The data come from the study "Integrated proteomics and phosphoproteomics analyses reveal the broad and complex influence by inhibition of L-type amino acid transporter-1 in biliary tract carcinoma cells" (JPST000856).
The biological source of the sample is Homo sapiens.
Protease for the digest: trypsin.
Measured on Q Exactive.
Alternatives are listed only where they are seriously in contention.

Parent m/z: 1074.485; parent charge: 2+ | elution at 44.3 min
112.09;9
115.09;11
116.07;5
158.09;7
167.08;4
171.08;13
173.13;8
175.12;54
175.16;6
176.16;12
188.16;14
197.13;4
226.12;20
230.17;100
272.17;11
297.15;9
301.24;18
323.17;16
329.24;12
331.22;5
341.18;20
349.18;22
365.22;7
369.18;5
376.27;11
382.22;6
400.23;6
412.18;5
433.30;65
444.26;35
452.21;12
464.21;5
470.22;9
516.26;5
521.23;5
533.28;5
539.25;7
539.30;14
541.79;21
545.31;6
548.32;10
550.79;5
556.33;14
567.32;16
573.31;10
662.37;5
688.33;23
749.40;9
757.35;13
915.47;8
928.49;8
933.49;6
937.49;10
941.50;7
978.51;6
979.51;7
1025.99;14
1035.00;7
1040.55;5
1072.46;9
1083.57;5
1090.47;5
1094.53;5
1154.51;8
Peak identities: [(376.27, "y1"), (433.30, "y2"), (548.32, "y3"), (662.37, "y4"), (749.40, "y5"), (978.51, "y7"), (329.24, "b1"), (444.26, "b2"), (573.31, "b3"), (688.33, "b4"), (757.35, "b5-H3PO4"), (1072.46, "b8-H3PO4"), (301.24, "a1"), (545.31, "a3"), (230.17, "tag ion"), (979.51, "y7 iso1")]
Proposed peptide: [TMT6plex]-VDEDS[Phospho]AEDTQSNDGK[TMT6plex]
Match confidence: probable, 90%
Modifications: a TMT 6/10/11-plex tag on the N-terminus, phosphorylation on S5 and a TMT 6/10/11-plex tag on K15 | Elemental formula: C77[13C]8H137N20[15N]2O40P | Calculated mass: 2146.9309 Da | Bond coverage: 10 of 14 | Protein: STE20-like serine/threonine-protein kinase (SLK, Q9H2G2) | Protein positions: 561-575 | Neutral mass: 2146.955 Da